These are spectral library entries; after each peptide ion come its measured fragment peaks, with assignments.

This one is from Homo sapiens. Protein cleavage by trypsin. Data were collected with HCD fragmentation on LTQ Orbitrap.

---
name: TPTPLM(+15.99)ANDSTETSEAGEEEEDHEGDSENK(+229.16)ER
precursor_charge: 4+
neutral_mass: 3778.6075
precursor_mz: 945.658
mz_values: [102.055, 153.066, 171.076, 175.119, 199.108, 231.098, 300.119, 358.179, 479.222, 496.272, 510.292, 555.250, 564.256, 582.296, 657.328, 658.281, 688.303, 706.638, 715.346, 730.315, 772.861, 837.382, 901.902, 957.430, 957.919, 966.423, 991.536, 1022.440, 1030.944, 1044.464, 1050.449, 1059.455, 1085.968, 1094.974, 1127.505, 1159.497, 1163.583, 1203.010, 1253.535, 1274.552]
intensity_values: [20, 11, 12, 18, 21, 14, 14, 11, 12, 31, 12, 11, 14, 21, 12, 11, 10, 16, 100, 13, 21, 26, 28, 35, 18, 30, 40, 11, 16, 12, 11, 91, 12, 62, 14, 21, 20, 26, 19, 12]
annotation: ["Imm-E", null, null, "y1", "b2", "int TE", null, "int PLM(+15.99)", null, "y6++", "b5", null, null, "y8++", "b6", null, null, "y16+++", "y10++", "y17+++", "y11++", "y12++", "y13++", "b9", "y14-NH3++", "y14++", "y6", "y15-NH3++", "y15++", "b10", "y16-H2O++", "y16++", "y17-H2O++", "y17++", "b11-H2O", "y18++", "y8", "y19++", "y20++", "b12"]
Confidence in the match: 90%
Lower-ranked matches: TPTP(+15.99)LMANDSTETSEAGEEEEDHEGDSENK(+229.16)ER [5%]